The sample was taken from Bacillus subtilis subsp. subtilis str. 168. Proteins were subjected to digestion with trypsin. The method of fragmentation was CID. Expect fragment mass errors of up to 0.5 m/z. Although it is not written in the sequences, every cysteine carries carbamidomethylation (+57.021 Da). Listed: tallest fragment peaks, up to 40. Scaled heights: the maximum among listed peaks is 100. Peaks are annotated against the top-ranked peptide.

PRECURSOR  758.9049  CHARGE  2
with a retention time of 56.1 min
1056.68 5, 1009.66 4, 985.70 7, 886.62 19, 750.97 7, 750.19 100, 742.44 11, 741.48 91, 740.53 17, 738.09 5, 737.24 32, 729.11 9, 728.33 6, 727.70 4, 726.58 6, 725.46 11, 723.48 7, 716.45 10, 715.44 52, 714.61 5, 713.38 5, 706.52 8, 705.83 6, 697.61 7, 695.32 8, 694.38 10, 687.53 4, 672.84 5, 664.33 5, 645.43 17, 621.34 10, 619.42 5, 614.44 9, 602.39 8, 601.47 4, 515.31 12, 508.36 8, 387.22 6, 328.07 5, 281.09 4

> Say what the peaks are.
y4 (508.36), y5 +H (645.43), y7 +QL (886.62), y8 +V (985.70), y9 +A (1056.68), y11^2+ +GQ (621.34), b9 (1009.66), y6-H2O (740.53), b5-NH3 (515.31), b6-NH3 (614.44), b7-H2O or y6-NH3 (741.48), parent-H2O^2+ (750.19)

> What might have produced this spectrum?
QFGQAVQLHYVRA (99%)

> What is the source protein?
Uncharacterized protein YwjB (ywjB, P45862), residues 162 to 174.

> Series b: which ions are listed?
b9.

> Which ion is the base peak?
The identity of the m/z 750.19 peak is parent-H2O^2+: the whole peptide after loss of water.